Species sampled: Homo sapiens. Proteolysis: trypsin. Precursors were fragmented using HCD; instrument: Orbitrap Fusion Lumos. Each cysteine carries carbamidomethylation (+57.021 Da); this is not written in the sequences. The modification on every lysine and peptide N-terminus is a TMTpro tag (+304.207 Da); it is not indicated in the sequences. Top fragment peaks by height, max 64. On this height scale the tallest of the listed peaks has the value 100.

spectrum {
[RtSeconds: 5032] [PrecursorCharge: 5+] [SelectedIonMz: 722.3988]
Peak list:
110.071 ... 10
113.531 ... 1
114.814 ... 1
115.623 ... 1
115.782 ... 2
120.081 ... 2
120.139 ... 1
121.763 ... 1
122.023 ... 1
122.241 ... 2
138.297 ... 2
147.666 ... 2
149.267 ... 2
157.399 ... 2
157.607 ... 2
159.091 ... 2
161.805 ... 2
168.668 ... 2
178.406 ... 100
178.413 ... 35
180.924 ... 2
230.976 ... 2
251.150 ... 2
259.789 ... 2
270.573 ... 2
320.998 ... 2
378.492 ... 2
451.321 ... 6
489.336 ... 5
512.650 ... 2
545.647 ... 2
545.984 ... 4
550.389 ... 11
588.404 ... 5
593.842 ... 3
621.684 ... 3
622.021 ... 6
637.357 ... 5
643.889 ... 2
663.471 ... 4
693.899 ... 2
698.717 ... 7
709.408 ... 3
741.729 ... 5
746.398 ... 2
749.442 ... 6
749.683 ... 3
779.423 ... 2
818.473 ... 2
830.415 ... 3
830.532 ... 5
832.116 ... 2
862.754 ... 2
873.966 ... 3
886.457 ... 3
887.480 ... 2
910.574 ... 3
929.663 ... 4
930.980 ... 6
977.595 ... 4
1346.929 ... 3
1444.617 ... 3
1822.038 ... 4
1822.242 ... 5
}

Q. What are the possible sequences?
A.
1. LAVIEFHLGVNHIDTEELSAGEEHLVK: almost certain

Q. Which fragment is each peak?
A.
110.071 imm. H
120.081 imm. F
451.321 y1
489.336 b2
545.647 b12+++
545.984 b12+++ M+1
550.389 y2
588.404 b3
593.842 y8++
621.684 b14+++
622.021 b14+++ M+1
637.357 y9++
663.471 y3
693.899 y10++
749.442 b11++
830.532 b5
832.116 y20+++
930.980 y14++
977.595 b6

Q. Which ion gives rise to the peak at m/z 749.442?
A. The peak at m/z 749.442 is the ion b11++, which here means the first 11 residues (LAVIEFHLGVN), charge 2+.

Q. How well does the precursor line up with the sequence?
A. The error is +0.9 ppm, given a calculated m/z of 722.3981.

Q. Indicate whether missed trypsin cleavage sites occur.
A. Missed sites: 0.